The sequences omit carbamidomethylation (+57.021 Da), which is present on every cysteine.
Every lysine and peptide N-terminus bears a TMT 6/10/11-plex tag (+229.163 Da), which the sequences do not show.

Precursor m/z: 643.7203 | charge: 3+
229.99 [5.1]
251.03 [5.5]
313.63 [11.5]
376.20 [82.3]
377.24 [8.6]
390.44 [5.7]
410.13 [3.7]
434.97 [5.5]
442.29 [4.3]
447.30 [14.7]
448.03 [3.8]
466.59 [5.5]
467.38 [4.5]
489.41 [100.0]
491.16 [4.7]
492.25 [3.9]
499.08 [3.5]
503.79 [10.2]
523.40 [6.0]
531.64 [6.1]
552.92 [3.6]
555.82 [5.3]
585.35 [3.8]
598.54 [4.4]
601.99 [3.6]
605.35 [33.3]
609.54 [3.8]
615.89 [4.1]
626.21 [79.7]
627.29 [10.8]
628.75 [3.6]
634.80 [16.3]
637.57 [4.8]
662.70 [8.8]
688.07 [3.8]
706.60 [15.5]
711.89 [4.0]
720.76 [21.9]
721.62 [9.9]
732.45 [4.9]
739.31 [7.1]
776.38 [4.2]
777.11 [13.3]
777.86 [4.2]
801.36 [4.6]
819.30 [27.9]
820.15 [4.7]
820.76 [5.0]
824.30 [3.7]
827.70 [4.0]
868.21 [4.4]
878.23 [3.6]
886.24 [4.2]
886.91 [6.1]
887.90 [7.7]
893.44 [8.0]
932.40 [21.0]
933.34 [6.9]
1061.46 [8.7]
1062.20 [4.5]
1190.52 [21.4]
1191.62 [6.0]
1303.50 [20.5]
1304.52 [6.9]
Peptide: FLDTLLEELHLK
Confidence: confident
Elemental formula: C85[13C]8H151N17[15N]2O24 | Monoisotopic mass: 1928.1388 Da | Bond coverage: 9 of 11 | Protein match: Putative RNA polymerase II subunit B1 CTD phosphatase RPAP2 (RPAP2, Q8IXW5) | Residues: 583-594 | Order not shown by the fragments: L2-D3, T4-L5
Peak identities: {"376.20": "y1+", "489.41": "y2+", "626.21": "y3+", "313.63": "y3++", "739.31": "y4+", "499.08": "y6++", "555.82": "y7++", "662.70": "y9++", "777.11": "y11++", "605.35": "b3+", "819.30": "b5+", "932.40": "b6+", "1061.46": "b7+", "1190.52": "b8+", "1303.50": "b9+", "801.36": "b5-H2O+", "720.76": "b10++ or y10++", "627.29": "y3+ 13C", "820.15": "b5+ 13C", "933.34": "b6+ 13C", "1191.62": "b8+ 13C", "1304.52": "b9+ 13C"}

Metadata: Species of origin: Homo sapiens. Conditions of this sample: material: cells (streptavidin-enriched proximity-labeled proteins); genotype: doxycycline-inducible AT1R-APEX overexpression; extract: biotin-streptavidin enrichment; method: TMT multiplexed labeling, Orbitrap. enzyme=trypsin. Tandem mass spectra were obtained by CID. Fragment masses are of low resolution, good to about 0.5 m/z.